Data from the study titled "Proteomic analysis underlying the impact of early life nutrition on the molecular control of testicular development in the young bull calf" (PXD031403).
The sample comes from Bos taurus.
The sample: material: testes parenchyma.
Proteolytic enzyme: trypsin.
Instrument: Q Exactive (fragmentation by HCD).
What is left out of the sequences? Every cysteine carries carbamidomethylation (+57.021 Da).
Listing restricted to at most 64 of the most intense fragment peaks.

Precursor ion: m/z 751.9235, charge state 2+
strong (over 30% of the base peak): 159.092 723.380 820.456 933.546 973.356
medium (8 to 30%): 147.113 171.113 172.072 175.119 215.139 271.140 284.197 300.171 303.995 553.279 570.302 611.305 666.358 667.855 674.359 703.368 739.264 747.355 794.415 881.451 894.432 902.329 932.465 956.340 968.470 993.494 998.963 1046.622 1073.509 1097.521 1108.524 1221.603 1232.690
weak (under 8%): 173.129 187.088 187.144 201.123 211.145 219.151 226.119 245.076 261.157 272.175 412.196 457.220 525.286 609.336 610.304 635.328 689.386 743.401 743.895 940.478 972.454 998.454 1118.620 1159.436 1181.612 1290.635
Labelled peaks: y1 +K at 147.11 | y7 at 820.46 | y8 +I at 933.55 | y9 +L at 1046.62 | y10 +W at 1232.69 | b2 +GN at 172.07 | b3 +V at 271.14 | b4 +W at 457.22 | b5 +L at 570.30 | b5-NH3 at 553.28 | b6-NH3 at 666.36 | parent-NH3²⁺ at 743.40 | imm(W) at 159.09
Proposed peptide: GNVWLIPAQTYLK (confidence 99%)
Modifications: none; Chemical formula: C72H111N17O18; Precursor mass error: +2.1 ppm; Neutral mass: 1501.832 Da; Residues the ladder does not order: G1-N2, P7-L12